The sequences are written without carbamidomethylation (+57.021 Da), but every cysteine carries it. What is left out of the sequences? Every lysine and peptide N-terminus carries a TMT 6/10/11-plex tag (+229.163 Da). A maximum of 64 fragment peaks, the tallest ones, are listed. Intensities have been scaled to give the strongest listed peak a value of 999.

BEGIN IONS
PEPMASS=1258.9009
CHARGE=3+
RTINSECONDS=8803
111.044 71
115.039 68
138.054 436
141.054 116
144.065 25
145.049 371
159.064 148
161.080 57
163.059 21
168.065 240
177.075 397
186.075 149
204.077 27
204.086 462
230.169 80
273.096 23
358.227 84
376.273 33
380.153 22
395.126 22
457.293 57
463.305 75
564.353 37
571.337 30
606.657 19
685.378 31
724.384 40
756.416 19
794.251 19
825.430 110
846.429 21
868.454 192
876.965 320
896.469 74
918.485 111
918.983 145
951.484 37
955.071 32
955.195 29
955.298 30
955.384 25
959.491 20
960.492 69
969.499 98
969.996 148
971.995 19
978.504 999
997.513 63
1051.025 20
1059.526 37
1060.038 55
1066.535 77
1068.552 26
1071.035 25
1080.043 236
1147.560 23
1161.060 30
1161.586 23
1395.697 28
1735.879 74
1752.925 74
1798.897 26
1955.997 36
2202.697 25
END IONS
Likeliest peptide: QVNNATATCTSK, glycosylated (about 2020 Da of glycan, composition uncertain), taking the precursor as the M+2 isotope peak
Est. probability: 0.90
Observed mass: 3773.681 Da
What each peak is: ox HexNAc fragment = 138.054, ox HexNAc fragment = 144.065, ox HexNAc-2H2O = 168.065, ox HexNAc-H2O = 186.075, ox HexNAc = 204.086, tag ion = 230.169, b1 = 358.227, y1 = 376.273, b2 = 457.293, y2 = 463.305, y3 = 564.353, b3 = 571.337, b4 = 685.378, y4 = 724.384, b5 = 756.416, y5 = 825.430, Y0^2+ = 876.965, y6 = 896.469, Y1^2+ = 978.504, y7 = 997.513, y8 = 1068.552, Y2^2+ = 1080.043, Y3^2+ = 1161.060, y11 = 1395.697, Y0 = 1752.925, Y1 = 1955.997

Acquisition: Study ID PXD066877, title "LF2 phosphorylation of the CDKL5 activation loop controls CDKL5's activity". Species of origin: Chlamydomonas reinhardtii. Experimental condition: method: TMT 6-plex, Q Exactive Plus. Proteolytic enzyme: trypsin. The technique used to fragment the peptides was HCD.